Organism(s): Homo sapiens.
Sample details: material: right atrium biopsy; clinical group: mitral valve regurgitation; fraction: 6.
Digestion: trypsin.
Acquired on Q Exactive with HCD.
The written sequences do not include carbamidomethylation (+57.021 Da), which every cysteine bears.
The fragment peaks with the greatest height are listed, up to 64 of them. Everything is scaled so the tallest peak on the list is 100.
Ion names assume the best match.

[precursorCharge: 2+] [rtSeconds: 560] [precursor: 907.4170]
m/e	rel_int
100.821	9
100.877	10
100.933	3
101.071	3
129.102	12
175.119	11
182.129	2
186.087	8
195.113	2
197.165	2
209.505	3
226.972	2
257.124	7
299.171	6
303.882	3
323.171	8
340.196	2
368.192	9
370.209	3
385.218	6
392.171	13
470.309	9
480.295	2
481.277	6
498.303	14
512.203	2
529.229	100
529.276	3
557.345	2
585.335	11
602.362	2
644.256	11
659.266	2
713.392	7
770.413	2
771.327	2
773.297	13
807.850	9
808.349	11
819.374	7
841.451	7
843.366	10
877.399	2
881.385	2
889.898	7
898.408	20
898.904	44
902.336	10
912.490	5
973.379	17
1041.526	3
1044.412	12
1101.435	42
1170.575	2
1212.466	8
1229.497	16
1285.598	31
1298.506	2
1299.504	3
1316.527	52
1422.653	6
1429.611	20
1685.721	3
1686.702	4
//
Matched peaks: 175.119 is y(1) +R | 392.171 is y(3) +GC | 529.229 is y(4) +H | 644.256 is y(5) +D | 773.297 is y(6) +E | 902.336 is y(7) +E | 973.379 is y(8) +A | 1044.412 is y(9) +A | 1101.435 is y(10) +G | 1229.497 is y(11) +Q | 1316.527 is y(12) +S | 1429.611 is y(13) +L | 807.850 is y(15)++ +GQ | 1685.721 is y(16) +A | 843.366 is y(16)++ | 385.218 is b(4) | 498.303 is b(5) +L | 585.335 is b(6) +S | 713.392 is b(7) +Q | 770.413 is b(8) +G | 841.451 is b(9) +A | 912.490 is b(10) +A | 1041.526 is b(11) +E | 1170.575 is b(12) +E | 1285.598 is b(13) +D | 1422.653 is b(14) +H | 512.203 is y(4)-NH3 | 1212.466 is y(11)-NH3 | 1298.506 is y(12)-H2O | 1299.504 is y(12)-NH3 | 182.129 is b(2)-H2O | 368.192 is b(4)-NH3 | 480.295 is b(5)-H2O | 481.277 is b(5)-NH3 | 470.309 is a(5) | 898.408 is precursor-H2O++ | 898.904 is precursor-NH3++ | 186.087 is int(GQ) | 257.124 is int(AGQ) | 299.171 is int(GQL) | 370.209 is int(AGQL) | 101.071 is imm(Q) | 808.349 is y(15)++ isotope
ID: KAGQLSQGAAEEDHGCR (secure)
Mods: only the fixed ones
Explained intensity: 87%
Cleavages seen: 14 of 16
Organism: Homo sapiens
Order taken from the database: G3-Q4, G15-C16